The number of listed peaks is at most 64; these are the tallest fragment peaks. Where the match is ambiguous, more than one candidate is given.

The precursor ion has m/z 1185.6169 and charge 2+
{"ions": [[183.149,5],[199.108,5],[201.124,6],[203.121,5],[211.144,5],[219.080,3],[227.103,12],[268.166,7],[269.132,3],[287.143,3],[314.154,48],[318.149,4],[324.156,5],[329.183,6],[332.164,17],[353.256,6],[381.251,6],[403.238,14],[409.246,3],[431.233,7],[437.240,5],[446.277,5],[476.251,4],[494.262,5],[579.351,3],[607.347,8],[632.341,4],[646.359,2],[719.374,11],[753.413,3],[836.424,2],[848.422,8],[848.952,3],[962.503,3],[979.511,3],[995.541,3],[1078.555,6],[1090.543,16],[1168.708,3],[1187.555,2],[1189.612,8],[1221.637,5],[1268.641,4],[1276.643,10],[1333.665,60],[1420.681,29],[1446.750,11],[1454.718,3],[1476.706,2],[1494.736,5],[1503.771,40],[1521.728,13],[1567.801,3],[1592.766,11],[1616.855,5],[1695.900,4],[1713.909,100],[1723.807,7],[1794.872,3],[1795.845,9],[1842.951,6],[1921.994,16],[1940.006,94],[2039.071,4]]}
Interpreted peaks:
mz,ion
183.149,PL-CO internal
199.108,PE-CO internal
201.124,b2
211.144,PL internal
219.080,SM internal
227.103,PE internal
268.166,PLG internal
314.154,b3-H2O
318.149,SMV internal
324.156,PEP internal
332.164,b3
381.251,PLGI internal
403.238,a4
431.233,b4
437.240,PEPL internal
446.277,y3
494.262,PEPLG internal
607.347,PEPLGI internal
632.341,y5
719.374,y6
848.422,y7
848.952,y16-NH3^2+
1090.543,y9
1189.612,y10
1276.643,y11
1333.665,y12
1446.750,y13
1503.771,y14
1616.855,y15
1695.900,y16-H2O
1713.909,y16
1842.951,y17
1921.994,y18-H2O
1940.006,y18
2039.071,y19
Proposed peptide: ISMVPEPLGIGSVELESGEWIK (prob. 0.99)
Modifications: none
Error: +0.2 ppm
Cleavages seen: 16 of 21
Protein match: Urea amidolyase (DUR1,2, P32528)
Position in protein: 571-592
Species: Saccharomyces cerevisiae
Observed mass: 2369.219 Da
Residues the ladder does not order: I1-S2, E14-L15, G18-E19, W20-K22

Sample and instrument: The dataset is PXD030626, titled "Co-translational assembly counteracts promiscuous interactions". Sample from Saccharomyces cerevisiae. The sample: material: affinity pull-down eluate. The digest was prepared with trypsin. What were the spectra measured on? Orbitrap Fusion Lumos. These are deconvoluted peaks, so an ion of higher charge, the precursor included, can appear at its 1+ m/z.